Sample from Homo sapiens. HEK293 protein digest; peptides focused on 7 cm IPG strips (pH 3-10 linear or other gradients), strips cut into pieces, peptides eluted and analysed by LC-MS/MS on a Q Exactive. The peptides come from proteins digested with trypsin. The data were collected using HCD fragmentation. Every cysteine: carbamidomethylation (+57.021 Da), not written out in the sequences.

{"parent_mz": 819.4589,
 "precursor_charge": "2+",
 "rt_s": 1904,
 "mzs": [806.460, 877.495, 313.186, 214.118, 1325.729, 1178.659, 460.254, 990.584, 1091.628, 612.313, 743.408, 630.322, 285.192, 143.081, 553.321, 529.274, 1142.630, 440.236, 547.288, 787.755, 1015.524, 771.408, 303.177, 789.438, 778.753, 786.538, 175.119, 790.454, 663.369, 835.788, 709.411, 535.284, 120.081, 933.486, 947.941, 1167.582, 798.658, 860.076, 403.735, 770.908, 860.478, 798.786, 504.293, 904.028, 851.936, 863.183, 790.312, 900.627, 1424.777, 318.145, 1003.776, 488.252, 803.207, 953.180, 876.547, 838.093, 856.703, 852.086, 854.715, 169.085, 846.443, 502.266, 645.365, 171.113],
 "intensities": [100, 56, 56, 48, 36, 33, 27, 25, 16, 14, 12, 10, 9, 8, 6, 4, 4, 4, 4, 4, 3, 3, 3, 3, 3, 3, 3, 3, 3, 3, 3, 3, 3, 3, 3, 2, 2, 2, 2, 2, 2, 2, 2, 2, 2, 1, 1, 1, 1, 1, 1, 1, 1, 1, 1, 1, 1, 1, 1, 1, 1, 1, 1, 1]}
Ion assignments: 175.119 [y1], 303.177 [y3], 440.236 [y4], 553.321 [y5], 709.411 [y7], 806.460 [y8], 403.735 [y8++], 877.495 [y9], 990.584 [y10], 1091.628 [y11], 1178.659 [y12], 1325.729 [y13], 663.369 [y13++], 143.081 [b1], 214.118 [b2], 313.186 [b3], 460.254 [b4], 547.288 [b5], 789.438 [y8-NH3], 860.478 [y9-NH3], 529.274 [b5-H2O], 630.322 [b6-H2O], 743.408 [b7-H2O], 285.192 [a3], 171.113 [internal AV], 504.293 [internal PGVLH], 120.081 [imm. F]
Candidate sequences:
#1 (carb)-VAVFSTLAPGVLHGAR (0.99)
Modified residues: carbamylation on the N-terminus; Chemical formula: C74H120N22O20; Calculated mass: 1636.9049 Da; Precursor mass error: -1.0 ppm; Share of listed intensity explained: 85%; Organism: Homo sapiens; Measured neutral mass: 1636.903 Da